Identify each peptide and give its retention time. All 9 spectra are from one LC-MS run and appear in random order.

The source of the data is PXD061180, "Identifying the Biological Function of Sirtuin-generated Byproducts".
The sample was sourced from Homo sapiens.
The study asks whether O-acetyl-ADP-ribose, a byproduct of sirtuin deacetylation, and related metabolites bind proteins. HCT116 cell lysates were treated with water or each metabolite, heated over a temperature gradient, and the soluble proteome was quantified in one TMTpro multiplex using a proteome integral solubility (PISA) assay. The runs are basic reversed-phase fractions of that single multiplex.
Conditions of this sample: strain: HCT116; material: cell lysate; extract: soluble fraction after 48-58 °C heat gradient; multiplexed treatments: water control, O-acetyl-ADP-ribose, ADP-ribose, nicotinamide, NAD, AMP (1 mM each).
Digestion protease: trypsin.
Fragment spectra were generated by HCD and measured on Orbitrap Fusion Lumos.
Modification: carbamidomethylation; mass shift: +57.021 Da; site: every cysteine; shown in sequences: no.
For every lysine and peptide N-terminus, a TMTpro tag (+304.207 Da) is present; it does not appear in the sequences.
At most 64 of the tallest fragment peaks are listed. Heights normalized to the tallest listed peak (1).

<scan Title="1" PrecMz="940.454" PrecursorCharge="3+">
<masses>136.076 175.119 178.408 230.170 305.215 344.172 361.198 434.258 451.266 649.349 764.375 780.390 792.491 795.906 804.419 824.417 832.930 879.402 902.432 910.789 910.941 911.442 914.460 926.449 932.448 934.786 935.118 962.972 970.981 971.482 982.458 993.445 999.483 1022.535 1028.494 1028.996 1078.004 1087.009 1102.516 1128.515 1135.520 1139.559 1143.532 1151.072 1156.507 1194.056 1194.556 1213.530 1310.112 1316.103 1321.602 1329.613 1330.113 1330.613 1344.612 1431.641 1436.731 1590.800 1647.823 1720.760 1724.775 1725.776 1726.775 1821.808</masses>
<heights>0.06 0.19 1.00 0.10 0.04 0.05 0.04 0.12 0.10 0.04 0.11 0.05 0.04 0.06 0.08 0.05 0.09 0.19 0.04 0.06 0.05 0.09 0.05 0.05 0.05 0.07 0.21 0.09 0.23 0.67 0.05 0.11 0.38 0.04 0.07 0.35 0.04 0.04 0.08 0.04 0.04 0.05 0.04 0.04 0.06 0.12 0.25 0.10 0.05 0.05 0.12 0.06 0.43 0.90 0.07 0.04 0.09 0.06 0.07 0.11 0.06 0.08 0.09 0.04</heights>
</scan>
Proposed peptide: ETNDDNYGPGPSLRPPNVACWR - very high, 99%
Annotated peaks: 999.483 = y8, 970.981 = y17^2, 935.118 = p-17^3 iso1, 879.402 = b5, 175.119 = y1, 434.258 = b1, 764.375 = b4, 993.445 = b6, 1213.530 = b8, 911.442 = b14^2 iso1, 1028.494 = y18^2, 934.786 = p-17^3, 1156.507 = b7, 136.076 = Imm-Y, 982.458 = y8-17, 344.172 = y2-17, 910.941 = b14^2, 361.198 = y2, 649.349 = b3, 1128.515 = a7, 902.432 = y7, 305.215 = whole tag
RT (min): 43.2

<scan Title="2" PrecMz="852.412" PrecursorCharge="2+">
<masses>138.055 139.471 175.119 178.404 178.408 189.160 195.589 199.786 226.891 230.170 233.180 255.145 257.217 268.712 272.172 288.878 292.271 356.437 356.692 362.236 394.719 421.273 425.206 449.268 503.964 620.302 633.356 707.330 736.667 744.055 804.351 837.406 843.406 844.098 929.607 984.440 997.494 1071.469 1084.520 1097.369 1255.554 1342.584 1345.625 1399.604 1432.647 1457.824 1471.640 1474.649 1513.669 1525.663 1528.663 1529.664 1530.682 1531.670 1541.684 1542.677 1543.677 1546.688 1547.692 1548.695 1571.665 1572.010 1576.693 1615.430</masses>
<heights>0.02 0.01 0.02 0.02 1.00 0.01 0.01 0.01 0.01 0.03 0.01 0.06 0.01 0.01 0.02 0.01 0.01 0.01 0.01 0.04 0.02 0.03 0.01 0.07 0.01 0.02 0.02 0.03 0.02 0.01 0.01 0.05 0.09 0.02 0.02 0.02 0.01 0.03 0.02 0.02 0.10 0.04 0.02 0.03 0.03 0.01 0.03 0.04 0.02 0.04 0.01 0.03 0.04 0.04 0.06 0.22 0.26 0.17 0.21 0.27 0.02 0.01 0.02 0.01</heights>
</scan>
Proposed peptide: GSPSSYNSSSSSPR - very high, 99%
Annotated peaks: 1255.554 = y12, 843.406 = p-18^2, 449.268 = b2, 255.145 = y2-17, 1342.584 = y13, 362.236 = b1, 1071.469 = y10, 707.330 = y7, 1432.647 = b12, 421.273 = a2, 633.356 = b4, 272.172 = y2, 1084.520 = b8, 620.302 = y6, 1345.625 = b11, 175.119 = y1, 984.440 = y9, 997.494 = b7, 804.351 = y8-17
RT (min): 9.2

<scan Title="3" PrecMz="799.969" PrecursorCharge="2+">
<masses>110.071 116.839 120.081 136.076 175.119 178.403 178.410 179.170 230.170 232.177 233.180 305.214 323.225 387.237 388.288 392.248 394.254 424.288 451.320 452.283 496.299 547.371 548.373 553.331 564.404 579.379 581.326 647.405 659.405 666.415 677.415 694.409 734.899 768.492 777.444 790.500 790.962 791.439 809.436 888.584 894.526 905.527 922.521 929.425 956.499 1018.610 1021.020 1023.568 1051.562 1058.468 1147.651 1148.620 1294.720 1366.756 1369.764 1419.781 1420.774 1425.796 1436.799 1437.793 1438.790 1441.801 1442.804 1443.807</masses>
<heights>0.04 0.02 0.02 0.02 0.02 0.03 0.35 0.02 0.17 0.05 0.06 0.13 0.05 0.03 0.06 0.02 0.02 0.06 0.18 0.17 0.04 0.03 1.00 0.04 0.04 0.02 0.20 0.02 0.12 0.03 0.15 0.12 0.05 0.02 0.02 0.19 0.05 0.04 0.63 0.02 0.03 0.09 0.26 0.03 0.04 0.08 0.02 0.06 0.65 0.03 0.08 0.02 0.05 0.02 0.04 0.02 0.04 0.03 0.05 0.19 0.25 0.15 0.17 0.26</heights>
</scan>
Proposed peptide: FELDIEPK - very high, 99%
Annotated peaks: 548.373 = y2, 1051.562 = b6, 809.436 = b4, 922.521 = b5, 581.326 = b2, 790.500 = y4, 451.320 = y1, 452.283 = b1, 677.415 = y3, 305.214 = whole tag, 659.405 = y3-18, 694.409 = b3, 905.527 = y5, 1018.610 = y6, 1147.651 = y7, 424.288 = a1, 1023.568 = a6, 790.962 = p-18^2, 553.331 = a2, 894.526 = a5, 387.237 = y4-17^2, 666.415 = a3, 120.081 = Imm-F, 1148.620 = b7
RT (min): 66.6

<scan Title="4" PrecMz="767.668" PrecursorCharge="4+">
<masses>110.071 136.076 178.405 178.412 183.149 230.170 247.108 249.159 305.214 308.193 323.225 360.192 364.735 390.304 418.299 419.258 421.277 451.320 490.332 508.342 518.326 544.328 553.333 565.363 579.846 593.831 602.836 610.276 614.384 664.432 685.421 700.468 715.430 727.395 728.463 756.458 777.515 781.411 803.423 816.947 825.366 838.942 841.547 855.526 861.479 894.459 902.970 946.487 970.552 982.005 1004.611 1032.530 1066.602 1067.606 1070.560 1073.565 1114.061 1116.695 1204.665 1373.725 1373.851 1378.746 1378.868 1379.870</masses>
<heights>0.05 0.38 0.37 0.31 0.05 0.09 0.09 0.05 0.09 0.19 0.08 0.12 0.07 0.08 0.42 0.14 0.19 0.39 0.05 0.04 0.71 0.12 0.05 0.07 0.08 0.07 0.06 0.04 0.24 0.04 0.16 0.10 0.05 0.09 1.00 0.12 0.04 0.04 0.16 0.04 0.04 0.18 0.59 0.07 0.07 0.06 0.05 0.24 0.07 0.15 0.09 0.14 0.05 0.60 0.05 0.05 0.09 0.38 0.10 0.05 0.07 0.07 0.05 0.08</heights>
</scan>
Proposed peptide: NVPILYTASQACLQHPDVAAYK - very high, 99%
Annotated peaks: 728.463 = b4, 518.326 = b2, 1067.606 = y7, 841.547 = b5, 451.320 = y1, 136.076 = Imm-Y, 946.487 = y14^2, 614.384 = y2, 838.942 = y12^2, 685.421 = y3, 803.423 = y11^2, 982.005 = y15^2, 1032.530 = y16^2, 419.258 = b1, 756.458 = y4, 700.468 = a4, 1204.665 = y8, 1004.611 = b6, 305.214 = whole tag, 1114.061 = y17^2, 593.831 = y8-18^2, 970.552 = y6, 855.526 = y5, 894.459 = y13-17^2, 602.836 = y8^2, 902.970 = y13^2, 490.332 = a2, 110.071 = Imm-H
RT (min): 67.9

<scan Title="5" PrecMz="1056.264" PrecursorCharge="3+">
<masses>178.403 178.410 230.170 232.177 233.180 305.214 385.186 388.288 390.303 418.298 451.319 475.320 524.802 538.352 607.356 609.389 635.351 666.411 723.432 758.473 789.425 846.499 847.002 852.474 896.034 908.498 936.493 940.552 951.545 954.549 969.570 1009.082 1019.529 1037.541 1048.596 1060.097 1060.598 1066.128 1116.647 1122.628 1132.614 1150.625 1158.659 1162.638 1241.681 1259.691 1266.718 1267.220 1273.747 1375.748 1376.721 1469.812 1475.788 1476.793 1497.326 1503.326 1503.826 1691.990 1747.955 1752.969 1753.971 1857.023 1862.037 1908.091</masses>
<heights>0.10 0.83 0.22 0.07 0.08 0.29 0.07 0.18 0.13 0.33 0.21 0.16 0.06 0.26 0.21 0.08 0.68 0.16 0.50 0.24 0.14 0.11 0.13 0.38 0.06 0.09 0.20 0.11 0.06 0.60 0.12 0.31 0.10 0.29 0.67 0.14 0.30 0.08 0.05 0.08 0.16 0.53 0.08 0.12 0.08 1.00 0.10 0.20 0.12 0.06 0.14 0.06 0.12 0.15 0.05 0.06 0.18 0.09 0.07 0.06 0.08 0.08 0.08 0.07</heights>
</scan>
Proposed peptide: LGCPGFTLPEVKPNPVEGGASK - very high, 99%
Annotated peaks: 1259.691 = y10, 635.351 = b3, 1048.596 = y8, 954.549 = b12^2, 1150.625 = b8, 723.432 = y5, 852.474 = y6, 418.298 = b1, 1009.082 = y14^2, 1060.598 = b14^2 iso1, 1037.541 = b7, 305.214 = whole tag, 538.352 = y2, 758.473 = int(PEVK), 607.356 = a3, 451.319 = y1, 1267.220 = y19^2 iso1, 936.493 = b6, 1132.614 = b8-18, 666.411 = y4, 475.320 = b2, 1476.793 = b11 iso1, 1060.097 = b14^2, 1376.721 = b10, 789.425 = b5, 390.303 = a1, 847.002 = y11^2 iso1, 1475.788 = b11, 1162.638 = y9, 969.570 = int(PEVKPN), 846.499 = y11^2, 1266.718 = y19^2, 1019.529 = b7-18, 1691.990 = y11, 908.498 = a6, 609.389 = y3, 1241.681 = y10-18, 1122.628 = a8, 1908.091 = b12, 524.802 = y8^2, 951.545 = y7, 896.034 = y12^2
RT (min): 75.5

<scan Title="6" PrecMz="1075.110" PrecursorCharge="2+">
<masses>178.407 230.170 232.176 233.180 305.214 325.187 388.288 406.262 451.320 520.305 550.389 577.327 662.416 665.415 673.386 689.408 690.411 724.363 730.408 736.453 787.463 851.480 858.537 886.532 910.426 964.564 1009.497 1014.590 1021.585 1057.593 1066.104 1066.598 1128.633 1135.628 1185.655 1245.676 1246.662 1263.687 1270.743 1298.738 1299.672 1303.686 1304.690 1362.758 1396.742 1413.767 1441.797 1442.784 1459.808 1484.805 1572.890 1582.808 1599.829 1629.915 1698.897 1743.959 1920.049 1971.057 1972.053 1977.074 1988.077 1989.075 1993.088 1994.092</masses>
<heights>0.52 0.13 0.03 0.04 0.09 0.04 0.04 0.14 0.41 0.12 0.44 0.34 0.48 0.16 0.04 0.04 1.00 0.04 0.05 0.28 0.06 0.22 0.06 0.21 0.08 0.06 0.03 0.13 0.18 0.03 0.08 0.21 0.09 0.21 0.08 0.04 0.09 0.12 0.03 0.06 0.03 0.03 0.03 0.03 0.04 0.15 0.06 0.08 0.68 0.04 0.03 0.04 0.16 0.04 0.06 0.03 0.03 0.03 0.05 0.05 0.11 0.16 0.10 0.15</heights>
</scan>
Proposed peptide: TNGLPVQNGIDADVK - very high, 99%
Annotated peaks: 690.411 = b4, 1459.808 = y11, 662.416 = a4, 550.389 = y2, 451.320 = y1, 577.327 = b3, 736.453 = y4, 851.480 = y5, 1066.598 = p-17^2, 1135.628 = y8, 886.532 = b6, 1021.585 = y7, 1599.829 = b13, 665.415 = y3, 1413.767 = b11, 406.262 = b1, 1014.590 = b7, 520.305 = b2, 1263.687 = y9, 1246.662 = y9-17, 305.214 = whole tag, 1128.633 = b8, 1442.784 = y11-17, 1066.104 = p-18^2, 1185.655 = b9, 1298.738 = b10, 858.537 = a6, 1698.897 = b14, 1441.797 = y11-18, 787.463 = b5, 964.564 = y6, 730.408 = y11^2, 1484.805 = b12, 1629.915 = y13, 325.187 = int(PVQ), 673.386 = b4-17, 1245.676 = y9-18, 1582.808 = b13-17, 1396.742 = b11-17, 1743.959 = y14, 1270.743 = a10, 1362.758 = y10, 1572.890 = y12
RT (min): 43.4

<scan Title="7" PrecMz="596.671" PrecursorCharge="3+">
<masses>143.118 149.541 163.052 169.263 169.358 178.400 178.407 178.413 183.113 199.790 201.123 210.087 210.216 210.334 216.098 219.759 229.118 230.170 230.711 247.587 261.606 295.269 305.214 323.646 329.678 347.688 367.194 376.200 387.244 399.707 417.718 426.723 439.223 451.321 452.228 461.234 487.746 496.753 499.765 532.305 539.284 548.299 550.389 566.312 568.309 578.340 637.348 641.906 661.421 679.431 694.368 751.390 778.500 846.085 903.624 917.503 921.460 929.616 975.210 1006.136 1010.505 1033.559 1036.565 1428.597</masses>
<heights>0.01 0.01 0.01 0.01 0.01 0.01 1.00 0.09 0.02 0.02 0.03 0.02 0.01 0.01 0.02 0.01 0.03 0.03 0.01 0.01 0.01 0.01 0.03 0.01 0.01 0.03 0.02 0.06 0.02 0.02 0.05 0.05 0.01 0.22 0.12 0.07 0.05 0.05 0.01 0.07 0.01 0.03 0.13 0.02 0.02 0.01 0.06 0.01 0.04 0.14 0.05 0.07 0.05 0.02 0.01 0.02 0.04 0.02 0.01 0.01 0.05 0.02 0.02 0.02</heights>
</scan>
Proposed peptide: SSSAGGTSAVEVK - very high, 99%
Annotated peaks: 451.321 = y1, 679.431 = y3, 550.389 = y2, 751.390 = b6, 637.348 = b4, 778.500 = y4, 1010.505 = b9, 694.368 = b5, 921.460 = b8-18, 661.421 = y3-18, 305.214 = whole tag, 548.299 = b3-18, 566.312 = b3, 216.098 = int(SAG)
RT (min): 15.1

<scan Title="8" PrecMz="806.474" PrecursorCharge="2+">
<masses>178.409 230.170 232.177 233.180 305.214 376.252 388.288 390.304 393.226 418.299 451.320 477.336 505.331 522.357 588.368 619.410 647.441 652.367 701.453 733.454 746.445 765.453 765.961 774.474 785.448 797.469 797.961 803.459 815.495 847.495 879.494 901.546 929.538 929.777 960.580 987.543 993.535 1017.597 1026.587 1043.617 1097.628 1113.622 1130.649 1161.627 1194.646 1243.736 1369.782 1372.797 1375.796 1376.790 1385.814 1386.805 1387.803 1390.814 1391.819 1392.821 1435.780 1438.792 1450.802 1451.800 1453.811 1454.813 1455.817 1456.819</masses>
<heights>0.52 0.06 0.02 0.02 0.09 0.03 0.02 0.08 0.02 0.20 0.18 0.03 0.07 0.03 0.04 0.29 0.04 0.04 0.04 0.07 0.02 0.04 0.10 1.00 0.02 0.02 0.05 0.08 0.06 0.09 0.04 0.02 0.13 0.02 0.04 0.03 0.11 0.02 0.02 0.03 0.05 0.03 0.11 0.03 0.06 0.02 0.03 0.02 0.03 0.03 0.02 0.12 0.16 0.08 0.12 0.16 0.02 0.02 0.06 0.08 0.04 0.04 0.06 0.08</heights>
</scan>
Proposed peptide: ISM(+15.99)INNPAK - very high, 99%
Annotated peaks: 774.474 = p-64^2, 619.410 = y3, 418.299 = b1, 451.320 = y1, 929.538 = b6-64, 993.535 = b6, 1130.649 = y8-64, 305.214 = whole tag, 847.495 = y5, 390.304 = a1, 505.331 = b2, 733.454 = y4, 815.495 = b5-64, 1194.646 = y8, 797.961 = p-17^2, 1097.628 = b8-64, 652.367 = b3, 960.580 = y6, 879.494 = b5, 701.453 = b4-64, 588.368 = b3-64, 765.453 = b4, 1043.617 = y7-64, 1161.627 = b8, 522.357 = y2, 477.336 = a2, 797.469 = p-18^2, 1026.587 = b7-64
RT (min): 24.6

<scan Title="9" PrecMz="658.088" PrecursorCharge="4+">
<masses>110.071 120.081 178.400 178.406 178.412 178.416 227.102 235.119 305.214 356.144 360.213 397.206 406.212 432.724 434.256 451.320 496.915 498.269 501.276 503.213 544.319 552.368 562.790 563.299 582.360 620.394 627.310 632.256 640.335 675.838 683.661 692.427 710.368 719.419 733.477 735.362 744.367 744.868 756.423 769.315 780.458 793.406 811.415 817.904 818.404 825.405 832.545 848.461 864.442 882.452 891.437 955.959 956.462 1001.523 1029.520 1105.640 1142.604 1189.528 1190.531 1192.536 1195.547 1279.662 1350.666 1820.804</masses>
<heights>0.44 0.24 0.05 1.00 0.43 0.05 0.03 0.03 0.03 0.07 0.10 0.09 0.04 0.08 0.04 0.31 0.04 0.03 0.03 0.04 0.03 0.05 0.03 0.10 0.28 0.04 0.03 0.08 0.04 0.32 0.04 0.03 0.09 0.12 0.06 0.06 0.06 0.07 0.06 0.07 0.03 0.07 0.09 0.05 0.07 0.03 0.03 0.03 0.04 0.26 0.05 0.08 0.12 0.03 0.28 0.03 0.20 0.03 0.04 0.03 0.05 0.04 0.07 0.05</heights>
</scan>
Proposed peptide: EEFTAFLHPEEFEHMK - very high, 99%
Annotated peaks: 110.071 = Imm-H, 675.838 = y8^2, 451.320 = y1, 582.360 = y2, 1029.520 = b6, 882.452 = b5, 120.081 = Imm-F, 1142.604 = b7, 719.419 = y3, 956.462 = b13^2 iso1, 360.213 = y3^2, 563.299 = b2, 811.415 = b4, 710.368 = b3, 632.256 = int(PEEFE), 955.959 = b13^2, 1350.666 = y8, 818.404 = b11^2 iso1, 356.144 = int(PEE), 769.315 = int(PEEFEH), 744.868 = y9^2 iso1, 793.406 = b4-18, 744.367 = y9^2, 735.362 = y9-18^2, 891.437 = b12^2, 817.904 = b11^2, 640.335 = b8^2, 434.256 = b1, 1279.662 = b8, 503.213 = int(PEEF), 864.442 = b5-18, 305.214 = whole tag, 227.102 = int(PE), 848.461 = y4, 498.269 = y5^2, 562.790 = y6^2, 235.119 = int(HP), 627.310 = y7^2, 1001.523 = a6
RT (min): 79.1